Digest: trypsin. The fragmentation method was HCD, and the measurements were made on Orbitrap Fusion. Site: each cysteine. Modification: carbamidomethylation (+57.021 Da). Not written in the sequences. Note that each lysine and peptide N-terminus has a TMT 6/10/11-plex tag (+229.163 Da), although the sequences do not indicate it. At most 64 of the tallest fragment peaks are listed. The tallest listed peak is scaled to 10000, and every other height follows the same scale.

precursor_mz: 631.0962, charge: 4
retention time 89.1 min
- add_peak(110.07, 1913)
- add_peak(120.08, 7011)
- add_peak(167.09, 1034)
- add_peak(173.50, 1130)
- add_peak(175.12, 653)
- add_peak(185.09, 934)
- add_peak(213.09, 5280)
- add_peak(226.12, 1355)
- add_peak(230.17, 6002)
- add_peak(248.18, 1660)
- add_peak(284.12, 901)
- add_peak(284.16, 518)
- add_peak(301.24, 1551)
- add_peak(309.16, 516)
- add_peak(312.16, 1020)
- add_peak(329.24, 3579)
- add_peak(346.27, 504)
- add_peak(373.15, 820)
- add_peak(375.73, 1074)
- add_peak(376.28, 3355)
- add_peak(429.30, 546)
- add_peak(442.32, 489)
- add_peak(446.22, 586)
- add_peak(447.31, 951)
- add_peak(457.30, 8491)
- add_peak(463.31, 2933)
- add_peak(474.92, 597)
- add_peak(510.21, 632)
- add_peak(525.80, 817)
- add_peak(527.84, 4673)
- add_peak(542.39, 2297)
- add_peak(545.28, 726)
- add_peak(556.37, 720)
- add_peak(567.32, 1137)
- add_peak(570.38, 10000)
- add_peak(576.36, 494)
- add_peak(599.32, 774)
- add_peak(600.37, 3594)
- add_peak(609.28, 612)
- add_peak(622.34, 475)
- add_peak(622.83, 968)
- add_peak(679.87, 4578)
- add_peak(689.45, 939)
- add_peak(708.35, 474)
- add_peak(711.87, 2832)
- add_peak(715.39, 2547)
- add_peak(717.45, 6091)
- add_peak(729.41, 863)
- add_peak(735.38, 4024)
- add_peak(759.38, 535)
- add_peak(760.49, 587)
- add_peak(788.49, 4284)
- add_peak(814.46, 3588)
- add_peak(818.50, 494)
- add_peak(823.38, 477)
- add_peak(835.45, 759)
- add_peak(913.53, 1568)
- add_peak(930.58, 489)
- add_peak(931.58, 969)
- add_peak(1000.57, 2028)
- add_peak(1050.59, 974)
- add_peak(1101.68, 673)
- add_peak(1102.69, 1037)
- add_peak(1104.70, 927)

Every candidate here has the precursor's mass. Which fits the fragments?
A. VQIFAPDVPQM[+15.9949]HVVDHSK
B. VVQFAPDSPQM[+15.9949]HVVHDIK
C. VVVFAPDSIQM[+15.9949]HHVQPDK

Answer A: VQIFAPDVPQM[+15.9949]HVVDHSK. The b and y ion matches total 17 for A, 3 for B and 2 for C.

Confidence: 99%
Fragment annotation: 376.28 is y1; 463.31 is y2; 600.37 is y3; 715.39 is y4; 814.46 is y5; 913.53 is y6; 1050.59 is y7; 525.80 is y7²⁺; 599.32 is y8²⁺; 711.87 is y10²⁺; 474.92 is y10³⁺; 329.24 is b1; 457.30 is b2; 570.38 is b3; 717.45 is b4; 788.49 is b5; 1000.57 is b7; 567.32 is y8-CH4SO²⁺; 679.87 is y10-CH4SO²⁺; 301.24 is a1; 429.30 is a2; 542.39 is a3; 689.45 is a4; 760.49 is a5; 185.09 is int PD-CO; 213.09 is int PD; 226.12 is int PQ; 284.12 is int APD; 312.16 is int PDV; 373.15 is int PQM[+15.9949]; 510.21 is int PQM[+15.9949]H; 609.28 is int PQM[+15.9949]HV; 708.35 is int PQM[+15.9949]HVV; 110.07 is immonium H; 120.08 is immonium F; 230.17 is cleaved tag